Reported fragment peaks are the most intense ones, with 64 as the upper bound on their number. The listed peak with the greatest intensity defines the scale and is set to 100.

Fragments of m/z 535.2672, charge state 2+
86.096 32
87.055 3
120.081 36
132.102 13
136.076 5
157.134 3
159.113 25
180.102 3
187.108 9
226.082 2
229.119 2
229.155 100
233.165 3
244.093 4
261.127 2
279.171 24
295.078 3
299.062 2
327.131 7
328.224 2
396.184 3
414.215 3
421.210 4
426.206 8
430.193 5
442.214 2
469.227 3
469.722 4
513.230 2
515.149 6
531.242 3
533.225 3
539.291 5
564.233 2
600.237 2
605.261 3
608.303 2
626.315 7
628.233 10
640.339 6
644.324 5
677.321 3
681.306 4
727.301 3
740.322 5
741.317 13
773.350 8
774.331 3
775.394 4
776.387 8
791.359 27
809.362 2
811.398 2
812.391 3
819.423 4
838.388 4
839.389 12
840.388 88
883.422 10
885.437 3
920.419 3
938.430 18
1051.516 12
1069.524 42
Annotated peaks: precursor at 1069.524 | imm. F at 120.081 | imm. L/I at 86.096 | b7 at 791.359 | a2 at 159.113 | y2 at 279.171 | b8 at 938.430 | y1 at 132.102 | y7 at 883.422 | b2 at 187.108 | b7-H2O at 773.350 | y3 at 426.206 | b6-H2O at 626.315 | y5 at 640.339 | b6 at 644.324 | y4 at 539.291 | b4 at 430.193 | y7-CH4SO at 819.423 | b5 at 531.242 | b7-NH3 at 774.331 | b8-H2O at 920.419 | imm. N at 87.055 | b5-H2O at 513.230
ID: SVNETLM(+15.99)FL [99%]
Calculated mass: 1068.5161 Da
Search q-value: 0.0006
Source protein: HAUS augmin-like complex subunit 6 (HAUS6, Q7Z4H7)
Precursor neutral mass: 1068.520 Da

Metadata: The sample derives from Homo sapiens. The study characterises the HLA class I immunopeptidome of an Ewing sarcoma cell line expressing HLA-A*02:01 to find presented epitopes of the tumour-associated antigen LOXHD1. Cells were analysed before and after interferon gamma exposure, and the eluted peptides were fractionated into pools before LC-MS. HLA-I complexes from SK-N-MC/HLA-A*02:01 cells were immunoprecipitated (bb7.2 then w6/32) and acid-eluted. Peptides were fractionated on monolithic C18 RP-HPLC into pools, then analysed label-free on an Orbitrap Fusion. Sample conditions: run type: fraction series; strain: SK-N-MC expressing HLA-A*02:01; material: cells; health: Ewing sarcoma; treatment: untreated; extract: HLA class I peptides (bb7.2 immunoprecipitation); fraction: 7. These are peptides measured without any protease digest. MS/MS acquired on Orbitrap Fusion.